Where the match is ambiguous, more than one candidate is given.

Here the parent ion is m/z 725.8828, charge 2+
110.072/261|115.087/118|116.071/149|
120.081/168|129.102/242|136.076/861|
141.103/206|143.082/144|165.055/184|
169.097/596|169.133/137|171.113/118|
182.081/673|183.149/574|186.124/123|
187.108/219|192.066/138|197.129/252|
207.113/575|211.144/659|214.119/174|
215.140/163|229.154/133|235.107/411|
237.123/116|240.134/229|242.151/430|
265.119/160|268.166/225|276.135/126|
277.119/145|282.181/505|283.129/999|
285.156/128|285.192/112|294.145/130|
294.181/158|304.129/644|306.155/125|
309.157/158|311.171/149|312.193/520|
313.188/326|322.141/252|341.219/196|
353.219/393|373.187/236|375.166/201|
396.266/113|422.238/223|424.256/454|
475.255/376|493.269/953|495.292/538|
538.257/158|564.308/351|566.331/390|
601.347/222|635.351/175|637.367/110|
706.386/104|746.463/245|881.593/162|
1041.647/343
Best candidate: AYSAPALAAAAPLTY
Confidence: 0.99
Modifications: none | Chemical formula: C68H103N15O20 | Calculated monoisotopic mass: 1449.7504 Da | Error: +0.5 ppm | Backbone bonds with an ion: 8 of 14 | Neutral mass: 1449.751 Da | Residues the ladder does not order: A1-Y2, A4-A8, P12-L13
Annotated peaks: y2 (283.129), y4 (493.269), immonium Y (136.076), y1 (182.081), b3-H2O (304.129), a2 (207.113), PALAAA internal (495.292), PLT internal (312.193), PAL internal (282.181), PALAA internal (424.256), b2 (235.107), APAL internal (353.219), y4-H2O (475.255), y5 (564.308), b3 (322.141), APA internal (240.134), b4-H2O (375.166), y6 (635.351), AAA internal (214.119), y2-H2O (265.119), PLT-H2O internal (294.181), AAAP internal (311.171), a3 (294.145), AAAA internal (285.156), y7 (706.386)

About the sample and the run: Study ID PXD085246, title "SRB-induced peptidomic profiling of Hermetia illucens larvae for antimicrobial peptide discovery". Species sampled: Hermetia illucens. The samples were not digested with a protease. For these measurements the instrument was Q Exactive HF-X and fragmentation was done by HCD.